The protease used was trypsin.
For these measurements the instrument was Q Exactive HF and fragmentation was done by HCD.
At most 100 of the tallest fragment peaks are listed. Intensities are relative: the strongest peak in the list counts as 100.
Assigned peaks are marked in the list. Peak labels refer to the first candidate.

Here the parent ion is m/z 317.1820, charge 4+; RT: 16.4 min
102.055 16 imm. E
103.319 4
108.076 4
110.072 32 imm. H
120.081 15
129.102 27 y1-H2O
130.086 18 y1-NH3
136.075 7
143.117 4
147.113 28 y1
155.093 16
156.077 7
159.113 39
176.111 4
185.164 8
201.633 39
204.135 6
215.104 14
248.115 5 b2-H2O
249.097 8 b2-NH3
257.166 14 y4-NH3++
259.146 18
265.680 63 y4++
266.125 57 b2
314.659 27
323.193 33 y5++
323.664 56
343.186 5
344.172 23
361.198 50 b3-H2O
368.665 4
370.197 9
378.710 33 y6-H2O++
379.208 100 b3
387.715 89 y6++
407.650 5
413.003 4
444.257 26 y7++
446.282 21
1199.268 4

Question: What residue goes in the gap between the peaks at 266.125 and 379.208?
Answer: The residue mass of leucine or isoleucine (L/I) is 113.084, which matches the gap of 113.083.

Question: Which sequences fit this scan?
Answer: HQLLEDARRK
Match confidence: 0.99

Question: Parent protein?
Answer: Liprin-alpha 4 (Ppfia4, B8QI36), residues 813 to 822.

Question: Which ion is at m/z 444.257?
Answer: The ion observed at m/z 444.257 is y7++. It represents the last 7 residues (LEDARRK), charge 2+.